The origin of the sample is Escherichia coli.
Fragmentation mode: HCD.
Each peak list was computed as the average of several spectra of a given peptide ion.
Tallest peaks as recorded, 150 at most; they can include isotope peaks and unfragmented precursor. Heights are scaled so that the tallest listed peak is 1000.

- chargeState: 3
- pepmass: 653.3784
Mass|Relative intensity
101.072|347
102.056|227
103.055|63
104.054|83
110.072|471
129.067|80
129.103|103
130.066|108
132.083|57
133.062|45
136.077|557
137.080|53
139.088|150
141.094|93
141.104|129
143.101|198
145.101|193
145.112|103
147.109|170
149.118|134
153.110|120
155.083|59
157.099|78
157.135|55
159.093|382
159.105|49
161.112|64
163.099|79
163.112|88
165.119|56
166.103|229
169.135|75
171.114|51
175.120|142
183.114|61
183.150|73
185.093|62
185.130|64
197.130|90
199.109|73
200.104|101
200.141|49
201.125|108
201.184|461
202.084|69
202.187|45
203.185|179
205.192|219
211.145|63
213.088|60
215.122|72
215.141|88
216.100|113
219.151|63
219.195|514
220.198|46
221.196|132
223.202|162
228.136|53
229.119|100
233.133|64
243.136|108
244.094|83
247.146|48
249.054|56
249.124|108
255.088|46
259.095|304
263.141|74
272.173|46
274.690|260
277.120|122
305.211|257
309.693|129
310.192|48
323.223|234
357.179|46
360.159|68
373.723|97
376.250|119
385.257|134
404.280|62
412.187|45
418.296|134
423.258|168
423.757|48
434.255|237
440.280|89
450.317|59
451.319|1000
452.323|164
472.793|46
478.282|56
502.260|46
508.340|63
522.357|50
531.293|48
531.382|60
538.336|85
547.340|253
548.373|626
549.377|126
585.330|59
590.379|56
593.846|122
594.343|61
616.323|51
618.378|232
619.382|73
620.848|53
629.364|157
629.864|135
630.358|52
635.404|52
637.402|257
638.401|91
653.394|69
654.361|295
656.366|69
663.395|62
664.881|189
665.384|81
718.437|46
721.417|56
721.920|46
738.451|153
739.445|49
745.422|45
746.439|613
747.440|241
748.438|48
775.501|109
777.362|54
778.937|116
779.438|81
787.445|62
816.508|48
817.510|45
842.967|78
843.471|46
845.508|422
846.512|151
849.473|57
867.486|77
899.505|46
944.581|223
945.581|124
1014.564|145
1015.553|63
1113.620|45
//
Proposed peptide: (itraq8)-EIAQVVFETWK(itraq8) - 99%
Modifications: an iTRAQ 8-plex tag on the N-terminus and an iTRAQ 8-plex tag on K11; Chemical formula: C78[13C]14H144N20[15N]2O24; Intensity explained: 32%; Bond coverage: 10 of 10; Protein match: RecBCD enzyme subunit RecB (recB, P08394); Residues: 178-188; Residues the ladder does not order: none
Fragment matches:
451.319,y1
637.402,y2
738.451,y3
867.486,y4
1014.564,y5
1113.620,y6
434.255,b1
547.340,b2
618.378,b3
746.439,b4
845.508,b5
944.581,b6
619.382,y2-H2O
721.417,y3-NH3
849.473,y4-H2O
590.379,a3
718.437,a4
817.510,a5
101.072,immonium Q
102.056,immonium E
159.093,immonium W
305.211,cleaved tag
452.323,y1+i
638.401,y2+i
739.445,y3+i
747.440,b4+i
748.438,b4+2i
846.512,b5+i
945.581,b6+i
1015.553,y5+i